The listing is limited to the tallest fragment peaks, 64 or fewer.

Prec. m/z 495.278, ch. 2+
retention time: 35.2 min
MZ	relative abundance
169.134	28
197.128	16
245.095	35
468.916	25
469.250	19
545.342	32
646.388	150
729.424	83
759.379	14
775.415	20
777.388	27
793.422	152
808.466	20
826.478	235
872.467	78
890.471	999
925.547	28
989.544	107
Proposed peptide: VPM(+15.99)TSRLGL (99%)
Modified residues: oxidation on M3; Chemical formula: C42H76N12O13S; Calculated mass: 988.5376 Da; Bond coverage: 4 of 8; Protein's organism: Homo sapiens; Neutral mass: 988.541 Da
Annotation: 169.134 [a2+], 197.128 [b2+], 245.095 [int(PM(+15.99))], 545.342 [y5+], 646.388 [y6+], 729.424 [y7-CH4SO+], 775.415 [y7-H2O+], 793.422 [y7+], 826.478 [y8-CH4SO+], 872.467 [y8-H2O+], 890.471 [y8+], 989.544 [p+]

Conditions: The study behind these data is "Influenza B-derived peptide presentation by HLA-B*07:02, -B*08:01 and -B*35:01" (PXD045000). Derived from Homo sapiens. The sample: strain: C1R.B*07:02; material: B-lymphoblastoid cells; genotype: transfected with HLA-B*07:02; treatment: uninfected; extract: HLA class I peptides immunopurified with W6/32 antibody; fraction: pool 9. Enzyme field: none; sample not digested. Note that the instrument was Q Exactive.